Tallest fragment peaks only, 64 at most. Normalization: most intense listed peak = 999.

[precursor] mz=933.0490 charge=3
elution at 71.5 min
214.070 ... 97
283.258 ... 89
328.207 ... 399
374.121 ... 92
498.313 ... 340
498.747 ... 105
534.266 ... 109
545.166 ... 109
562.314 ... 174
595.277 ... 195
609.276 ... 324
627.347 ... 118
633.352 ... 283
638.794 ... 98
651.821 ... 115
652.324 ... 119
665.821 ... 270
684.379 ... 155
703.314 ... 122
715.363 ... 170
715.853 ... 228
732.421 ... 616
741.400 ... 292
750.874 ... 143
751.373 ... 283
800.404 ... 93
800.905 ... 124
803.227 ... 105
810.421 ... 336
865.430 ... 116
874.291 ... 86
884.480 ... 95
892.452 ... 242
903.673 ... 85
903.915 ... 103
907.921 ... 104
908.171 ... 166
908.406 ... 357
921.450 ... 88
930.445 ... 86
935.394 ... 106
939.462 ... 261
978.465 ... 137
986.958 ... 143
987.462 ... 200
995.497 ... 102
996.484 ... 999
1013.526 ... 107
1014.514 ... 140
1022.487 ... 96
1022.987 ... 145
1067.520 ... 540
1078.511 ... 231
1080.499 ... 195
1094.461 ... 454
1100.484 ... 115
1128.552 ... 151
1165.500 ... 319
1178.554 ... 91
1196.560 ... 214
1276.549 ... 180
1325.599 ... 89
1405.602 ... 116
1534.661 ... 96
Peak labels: 328.207 -> y2; 498.313 -> y4; 684.379 -> y6; 741.400 -> y7; 908.406 -> y8; 1094.461 -> y10; 1165.500 -> y11; 562.314 -> b5; 633.352 -> b6; 732.421 -> b7; 892.452 -> b8; 1078.511 -> b10; 810.421 -> y8-H3PO4; 939.462 -> y9-H3PO4; 996.484 -> y10-H3PO4; 498.747 -> y10-H3PO4 2+; 1067.520 -> y11-H3PO4; 534.266 -> y11-H3PO4 2+; 1196.560 -> y12-H3PO4; 1325.599 -> y13-H3PO4; 638.794 -> b12-H3PO4 2+; 703.314 -> b13-H3PO4 2+; 1534.661 -> b14-H3PO4; 374.121 -> int(DEE)
Interpretation: K(+4)QETAAVC(cam)GET(ph)DEEAGES(ph)GGEGIFR(+6), 0.99
Calculated mass: 2796.1232 Da; Error: +0.7 ppm; Share of listed intensity explained: 56%; Bond coverage: 12 of 24; Order taken from the database: K1-A5, G9-E10, T11-E14, G16-E17, G20-E21, G22-I23, F24-R25

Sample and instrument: The origin of the sample is Homo sapiens. Conditions of this sample: strain: Jurkat (CD22BBz CAR clone) co-incubated with NALM6; material: cells; time: 15 min co-incubation; extract: phosphopeptides (TiO2 and Fe-NTA enrichment); fraction: high pH fraction 5. Proteins were cut into peptides with trypsin. Acquisition: HCD on Q Exactive HF-X.